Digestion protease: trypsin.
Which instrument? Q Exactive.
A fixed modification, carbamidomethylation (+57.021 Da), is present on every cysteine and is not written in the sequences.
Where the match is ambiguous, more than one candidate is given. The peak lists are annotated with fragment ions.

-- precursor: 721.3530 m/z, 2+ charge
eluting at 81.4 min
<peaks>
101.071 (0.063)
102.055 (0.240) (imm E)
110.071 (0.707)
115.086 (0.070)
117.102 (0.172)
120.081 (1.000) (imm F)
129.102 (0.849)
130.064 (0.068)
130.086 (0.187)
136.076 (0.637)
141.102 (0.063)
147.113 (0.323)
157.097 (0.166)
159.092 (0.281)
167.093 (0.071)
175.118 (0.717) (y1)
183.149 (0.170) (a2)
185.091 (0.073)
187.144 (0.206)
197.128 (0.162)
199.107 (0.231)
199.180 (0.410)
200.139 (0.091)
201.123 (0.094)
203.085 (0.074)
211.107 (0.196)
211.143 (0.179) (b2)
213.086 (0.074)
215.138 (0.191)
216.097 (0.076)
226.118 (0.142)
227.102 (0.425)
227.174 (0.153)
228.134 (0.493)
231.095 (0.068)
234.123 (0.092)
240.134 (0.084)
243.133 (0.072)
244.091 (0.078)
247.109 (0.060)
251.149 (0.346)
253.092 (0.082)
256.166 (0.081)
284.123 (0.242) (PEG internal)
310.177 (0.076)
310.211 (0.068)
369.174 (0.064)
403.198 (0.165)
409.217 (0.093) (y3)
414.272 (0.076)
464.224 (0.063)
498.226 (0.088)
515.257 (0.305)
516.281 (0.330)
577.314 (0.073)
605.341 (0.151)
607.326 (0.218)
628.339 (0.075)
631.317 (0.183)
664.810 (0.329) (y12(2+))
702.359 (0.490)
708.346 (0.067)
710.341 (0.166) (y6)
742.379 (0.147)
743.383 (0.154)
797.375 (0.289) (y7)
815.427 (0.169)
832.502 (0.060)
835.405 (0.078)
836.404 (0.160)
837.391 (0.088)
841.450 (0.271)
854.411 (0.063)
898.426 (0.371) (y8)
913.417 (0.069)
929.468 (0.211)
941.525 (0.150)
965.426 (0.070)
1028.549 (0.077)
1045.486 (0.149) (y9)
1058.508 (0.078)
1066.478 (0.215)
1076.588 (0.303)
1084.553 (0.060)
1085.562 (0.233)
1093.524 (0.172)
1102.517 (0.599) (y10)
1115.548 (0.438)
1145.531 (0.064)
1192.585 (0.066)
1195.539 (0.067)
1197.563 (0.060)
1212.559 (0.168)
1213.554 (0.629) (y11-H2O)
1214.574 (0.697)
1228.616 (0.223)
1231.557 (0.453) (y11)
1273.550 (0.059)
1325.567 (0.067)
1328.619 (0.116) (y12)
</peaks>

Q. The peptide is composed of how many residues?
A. Length: 13 residues.

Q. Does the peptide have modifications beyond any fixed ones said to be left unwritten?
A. None.

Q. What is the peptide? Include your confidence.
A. IPEGFTSTAESFR
Certainty: 0.99
Lower-ranked matches: none